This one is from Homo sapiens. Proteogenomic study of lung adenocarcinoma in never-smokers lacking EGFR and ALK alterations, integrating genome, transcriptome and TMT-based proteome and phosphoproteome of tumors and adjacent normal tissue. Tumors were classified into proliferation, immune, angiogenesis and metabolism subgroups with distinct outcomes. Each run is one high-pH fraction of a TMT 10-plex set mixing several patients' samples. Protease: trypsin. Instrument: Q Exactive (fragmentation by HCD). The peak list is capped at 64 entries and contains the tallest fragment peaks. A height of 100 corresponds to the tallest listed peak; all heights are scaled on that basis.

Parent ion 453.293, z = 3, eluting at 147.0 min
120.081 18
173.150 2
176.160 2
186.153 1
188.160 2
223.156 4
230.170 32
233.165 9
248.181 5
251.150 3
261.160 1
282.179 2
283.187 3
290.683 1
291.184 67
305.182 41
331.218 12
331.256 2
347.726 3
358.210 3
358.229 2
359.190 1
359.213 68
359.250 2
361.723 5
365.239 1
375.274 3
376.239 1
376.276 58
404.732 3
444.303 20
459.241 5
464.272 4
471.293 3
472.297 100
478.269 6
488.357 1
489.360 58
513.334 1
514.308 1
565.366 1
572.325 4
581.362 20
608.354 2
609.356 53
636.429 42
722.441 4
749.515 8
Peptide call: (tmt)-ELHLFLK(tmt)
Confidence: 0.99
PTMs: a TMT 6/10/11-plex tag on the N-terminus and a TMT 6/10/11-plex tag on K7 | Elemental formula: C60[13C]8H110N12[15N]2O14 | Calculated monoisotopic mass: 1356.8535 Da | Share of listed intensity explained: 81% | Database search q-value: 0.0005 | Source protein: AMP deaminase 3 (AMPD3, Q01432) | Protein positions: 512-518 | Protein's organism: Homo sapiens | Stretches of unproven order: none
Matched peaks:
376.28: y(1)
489.36: y(2)
636.43: y(3)
749.52: y(4)
359.21: b(1)
472.30: b(2)
609.36: b(3)
305.18: b(3)++
722.44: b(4)
361.72: b(4)++
359.25: y(1)-NH3
331.22: a(1)
444.30: a(2)
581.36: a(3)
223.16: int(LH-CO)
233.17: int(LF-CO)
251.15: int(LH)
261.16: int(LF)
120.08: imm(F)
230.17: cleaved tag